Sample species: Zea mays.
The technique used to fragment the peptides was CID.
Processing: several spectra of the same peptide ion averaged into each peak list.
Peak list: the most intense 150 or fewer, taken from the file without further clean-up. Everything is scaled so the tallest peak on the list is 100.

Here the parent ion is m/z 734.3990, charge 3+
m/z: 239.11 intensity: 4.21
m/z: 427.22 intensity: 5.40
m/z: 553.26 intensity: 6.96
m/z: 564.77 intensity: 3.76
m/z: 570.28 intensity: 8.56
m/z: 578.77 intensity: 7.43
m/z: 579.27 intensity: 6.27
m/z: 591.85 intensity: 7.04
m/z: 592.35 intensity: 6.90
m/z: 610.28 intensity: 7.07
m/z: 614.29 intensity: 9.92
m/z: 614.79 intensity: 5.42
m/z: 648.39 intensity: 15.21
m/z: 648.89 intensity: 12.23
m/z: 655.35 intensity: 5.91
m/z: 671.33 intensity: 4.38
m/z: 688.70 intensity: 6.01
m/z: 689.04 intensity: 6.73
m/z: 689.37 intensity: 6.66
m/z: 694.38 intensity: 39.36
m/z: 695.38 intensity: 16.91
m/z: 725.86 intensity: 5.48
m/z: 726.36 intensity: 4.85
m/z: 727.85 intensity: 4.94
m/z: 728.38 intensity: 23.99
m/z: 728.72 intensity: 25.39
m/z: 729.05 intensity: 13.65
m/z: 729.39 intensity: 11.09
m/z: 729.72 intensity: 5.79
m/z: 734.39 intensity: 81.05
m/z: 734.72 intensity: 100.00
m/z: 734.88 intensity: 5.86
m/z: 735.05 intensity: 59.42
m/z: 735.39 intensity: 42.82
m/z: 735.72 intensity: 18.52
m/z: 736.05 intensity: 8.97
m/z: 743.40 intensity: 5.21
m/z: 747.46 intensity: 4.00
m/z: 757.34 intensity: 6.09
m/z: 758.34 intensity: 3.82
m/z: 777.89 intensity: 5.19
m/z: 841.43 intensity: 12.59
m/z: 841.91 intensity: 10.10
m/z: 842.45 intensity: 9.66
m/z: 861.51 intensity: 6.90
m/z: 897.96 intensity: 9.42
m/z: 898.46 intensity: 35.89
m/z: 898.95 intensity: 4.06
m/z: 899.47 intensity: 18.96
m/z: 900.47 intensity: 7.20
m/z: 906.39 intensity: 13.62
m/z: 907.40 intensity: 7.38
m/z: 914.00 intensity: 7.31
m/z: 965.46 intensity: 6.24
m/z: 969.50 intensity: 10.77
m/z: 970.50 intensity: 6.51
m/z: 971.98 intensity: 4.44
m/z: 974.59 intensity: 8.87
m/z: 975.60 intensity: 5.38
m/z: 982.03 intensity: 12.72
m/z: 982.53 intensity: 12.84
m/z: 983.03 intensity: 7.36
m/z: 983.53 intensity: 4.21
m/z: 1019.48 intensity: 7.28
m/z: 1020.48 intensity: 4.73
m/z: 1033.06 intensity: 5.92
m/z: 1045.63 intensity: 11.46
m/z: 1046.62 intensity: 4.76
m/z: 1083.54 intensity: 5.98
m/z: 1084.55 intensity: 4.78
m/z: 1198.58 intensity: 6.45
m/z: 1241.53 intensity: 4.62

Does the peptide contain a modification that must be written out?
The answer is no.

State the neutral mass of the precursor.
2200.175 Da, where the mass equals 3 times (m/z − 1.00728).

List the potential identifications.
HTHSGGTLDLHALNVQIFIK
Chance of being right: 0.99

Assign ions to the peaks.
y6 at 747.46, y7 at 861.51, y8 at 974.59, y9 at 1045.63, y10²⁺ at 591.85, y18²⁺ at 982.03, y19³⁺ at 688.70, b2 at 239.11, b9 at 906.39, b10 at 1019.48, b11²⁺ at 578.77, b12²⁺ at 614.29, b14²⁺ at 727.85, b17²⁺ at 897.96, parent-H2O³⁺ at 728.38, parent³⁺ at 734.39, b11²⁺ 13C at 579.27, y10²⁺ 13C at 592.35, b12²⁺ 13C at 614.79, y19³⁺ 13C at 689.04, y19³⁺ 13C2 at 689.37, parent-H2O³⁺ 13C at 728.72, parent-H2O³⁺ 13C2 at 729.05, parent-H2O³⁺ 13C3 at 729.39, parent³⁺ 13C at 734.72, parent³⁺ 13C2 at 735.05, parent³⁺ 13C3 at 735.39, b9 13C at 907.40, y8 13C at 975.60, y18²⁺ 13C at 982.53, y18²⁺ 13C2 at 983.03, y18²⁺ 13C3 at 983.53, b10 13C at 1020.48, y9 13C at 1046.62